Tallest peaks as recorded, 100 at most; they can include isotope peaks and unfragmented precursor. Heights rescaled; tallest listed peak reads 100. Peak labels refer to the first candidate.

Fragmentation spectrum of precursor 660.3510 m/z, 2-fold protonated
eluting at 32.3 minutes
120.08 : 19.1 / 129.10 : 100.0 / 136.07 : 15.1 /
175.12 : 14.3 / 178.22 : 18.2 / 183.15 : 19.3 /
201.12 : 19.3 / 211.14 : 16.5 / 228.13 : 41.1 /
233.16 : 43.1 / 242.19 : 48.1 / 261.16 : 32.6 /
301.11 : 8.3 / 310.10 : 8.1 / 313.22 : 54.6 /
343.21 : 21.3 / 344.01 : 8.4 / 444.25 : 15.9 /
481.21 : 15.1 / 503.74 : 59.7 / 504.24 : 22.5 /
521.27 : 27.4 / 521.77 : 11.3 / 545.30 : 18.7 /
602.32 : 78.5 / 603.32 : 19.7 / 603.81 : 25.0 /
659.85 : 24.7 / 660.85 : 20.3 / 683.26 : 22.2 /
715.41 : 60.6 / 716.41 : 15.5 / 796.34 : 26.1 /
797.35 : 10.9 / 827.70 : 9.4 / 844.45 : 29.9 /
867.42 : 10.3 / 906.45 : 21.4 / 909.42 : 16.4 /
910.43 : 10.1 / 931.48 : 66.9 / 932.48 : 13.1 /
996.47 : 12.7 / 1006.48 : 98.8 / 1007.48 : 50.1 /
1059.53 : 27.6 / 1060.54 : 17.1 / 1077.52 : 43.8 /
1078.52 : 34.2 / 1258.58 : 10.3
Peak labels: immonium F (120.08), y(1) (175.12), a(2) (233.16), b(2) (261.16), y(3) (343.21), y(4) (444.25), y(10)-H2O^2+ (521.27), y(10)-H2O^2+ isotope (521.77), y(5) (545.30), y(6) (602.32), y(6) isotope (603.32), y(11)^2+ (603.81), y(7) (715.41), y(7) isotope (716.41), y(8) (844.45), y(9) (931.48), y(9) isotope (932.48), y(10) (1059.53), y(10) isotope (1060.54)
Interpretation: LFQSELGTTPAR, probability 0.99
Mods: none | Explained intensity: 39% | Cleavages seen: 10 of 11 | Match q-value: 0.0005 | Precursor neutral mass: 1318.687 Da | Order taken from the database: P10-A11

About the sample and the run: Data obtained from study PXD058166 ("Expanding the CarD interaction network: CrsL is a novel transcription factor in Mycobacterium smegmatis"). Sample species: Mycolicibacterium smegmatis. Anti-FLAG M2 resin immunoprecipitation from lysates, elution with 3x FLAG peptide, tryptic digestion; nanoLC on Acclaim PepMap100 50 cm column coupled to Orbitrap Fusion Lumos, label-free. Recorded for this sample: material: cells; genotype: CarD-FLAG; treatment: anhydrotetracycline induction; dose: 1 ng/mL anhydrotetracycline; time: stationary phase (24 h); medium: Middlebrook 7H9 with 0.2% glycerol and 0.05% Tween 80; extract: anti-FLAG immunoprecipitation eluate. Digestion protease: trypsin. The instrument in this experiment was Orbitrap Fusion Lumos; ions were fragmented by HCD.